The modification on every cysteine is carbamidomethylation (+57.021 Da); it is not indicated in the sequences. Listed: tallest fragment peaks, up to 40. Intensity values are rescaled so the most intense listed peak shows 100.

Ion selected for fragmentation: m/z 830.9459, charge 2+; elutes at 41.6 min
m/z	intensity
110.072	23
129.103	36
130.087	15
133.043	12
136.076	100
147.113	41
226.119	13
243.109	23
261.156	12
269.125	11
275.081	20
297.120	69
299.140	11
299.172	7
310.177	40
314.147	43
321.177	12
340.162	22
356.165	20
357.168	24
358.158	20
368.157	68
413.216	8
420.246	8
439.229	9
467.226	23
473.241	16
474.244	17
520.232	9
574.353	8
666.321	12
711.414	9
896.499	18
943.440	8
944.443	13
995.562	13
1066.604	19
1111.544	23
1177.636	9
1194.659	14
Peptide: (-17.03)-QNAAVQAVNAHSNILK (confidence 99%)
Mods: cyclisation to pyroglutamate on the N-terminus; Calculated monoisotopic mass: 1659.8693 Da; Error: +4.8 ppm; Bonds covered: 9 of 15; Organism: Homo sapiens; Neutral mass: 1659.877 Da
Ions assigned: Imm-H 110.07, y1-H2O 129.10, y1-NH3 130.09, y1 147.11, a3 269.13, b3 297.12, internal AVQ 299.17, a4 340.16, b4 368.16, internal QAVN 413.22, a5 439.23, b5 467.23, y5 574.35, b7 666.32, y6 711.41, y8 896.50, y9 995.56, y10 1066.60, y11-NH3 1177.64, y11 1194.66

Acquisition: Species: Homo sapiens. Experimental condition: clinical group: histologically normal; time: adult; material: kidney; extract: basic reversed-phase peptide fractionation; method: basic reversed-phase fractionation, LTQ Orbitrap Velos; fraction: 24. Precursor fragmentation: HCD.